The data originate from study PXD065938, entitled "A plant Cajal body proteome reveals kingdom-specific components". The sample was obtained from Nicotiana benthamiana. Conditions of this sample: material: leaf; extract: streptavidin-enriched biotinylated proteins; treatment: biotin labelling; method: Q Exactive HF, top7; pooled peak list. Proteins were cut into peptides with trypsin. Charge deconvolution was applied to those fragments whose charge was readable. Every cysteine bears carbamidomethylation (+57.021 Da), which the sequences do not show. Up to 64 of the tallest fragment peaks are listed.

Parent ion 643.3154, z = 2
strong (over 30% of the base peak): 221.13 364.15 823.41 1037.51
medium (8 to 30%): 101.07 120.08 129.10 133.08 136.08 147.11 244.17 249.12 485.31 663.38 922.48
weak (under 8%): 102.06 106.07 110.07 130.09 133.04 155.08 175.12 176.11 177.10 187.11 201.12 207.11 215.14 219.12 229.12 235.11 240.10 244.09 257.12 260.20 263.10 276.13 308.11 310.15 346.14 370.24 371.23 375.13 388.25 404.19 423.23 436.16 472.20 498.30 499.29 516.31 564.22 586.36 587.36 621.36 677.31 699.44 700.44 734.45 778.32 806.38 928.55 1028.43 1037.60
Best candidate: TFDVCFQQLK
Confidence: high
Modified residues: only the fixed ones | Formula: C58H88N14O17S | Calculated monoisotopic mass: 1284.6173 Da | Cleavages seen: 8 of 9 | Measured neutral mass: 1284.616 Da | Residues whose order the peaks leave open: T1-F2
Assignments: {"101.07": "imm. Q", "120.08": "imm. F", "129.10": "y1-H2O", "130.09": "y1-NH3", "133.04": "imm. C(cam)", "147.11": "y1", "221.13": "a2", "235.11": "internal FD-CO", "249.12": "b2", "257.12": "internal QQ", "260.20": "y2", "263.10": "internal FD", "276.13": "internal FQ", "308.11": "internal CF", "346.14": "b3-H2O", "364.15": "b3", "370.24": "y3-H2O", "371.23": "y3-NH3", "375.13": "internal DVC", "388.25": "y3", "404.19": "internal FQQ", "436.16": "internal CFQ", "498.30": "y4-H2O", "499.29": "y4-NH3", "516.31": "y4", "564.22": "internal CFQQ", "663.38": "y5", "806.38": "y6-NH3", "823.41": "y6", "922.48": "y7", "1037.51": "y8"}